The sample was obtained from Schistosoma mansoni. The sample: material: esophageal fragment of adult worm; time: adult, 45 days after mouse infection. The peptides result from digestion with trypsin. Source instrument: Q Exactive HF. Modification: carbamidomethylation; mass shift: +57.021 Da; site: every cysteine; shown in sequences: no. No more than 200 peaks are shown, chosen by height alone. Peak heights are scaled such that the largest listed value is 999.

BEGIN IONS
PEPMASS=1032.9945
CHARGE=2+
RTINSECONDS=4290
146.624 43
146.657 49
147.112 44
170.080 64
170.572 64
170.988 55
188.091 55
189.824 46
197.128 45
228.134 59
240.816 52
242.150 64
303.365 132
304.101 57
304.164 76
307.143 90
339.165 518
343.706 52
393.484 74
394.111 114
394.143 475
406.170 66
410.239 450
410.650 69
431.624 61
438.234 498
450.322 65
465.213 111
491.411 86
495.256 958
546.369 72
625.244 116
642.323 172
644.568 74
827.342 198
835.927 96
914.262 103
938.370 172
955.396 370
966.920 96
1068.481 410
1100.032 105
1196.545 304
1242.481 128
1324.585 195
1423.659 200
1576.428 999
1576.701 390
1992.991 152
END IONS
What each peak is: {"147.11": "y1", "197.13": "a2", "228.13": "int(LN)", "242.15": "int(QI)", "304.16": "int(VGF)", "307.14": "y2", "339.17": "b3", "410.24": "a4", "438.23": "b4", "465.21": "y4", "495.26": "b5", "625.24": "y5", "642.32": "b6", "827.34": "y7", "938.37": "y8-NH3", "955.40": "y8", "1068.48": "y9", "1196.55": "y10", "1324.59": "y11", "1423.66": "y12"}
Hits:
#1 [Gln->pyro-Glu]-QLNVGFVQQIQTTCSACK, 0.99
Intensity explained: 56%
Cleavages seen: 13 of 17
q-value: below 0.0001
Protein's organism: Schistosoma mansoni
Order not shown by the fragments: Q1-N3, S15-A16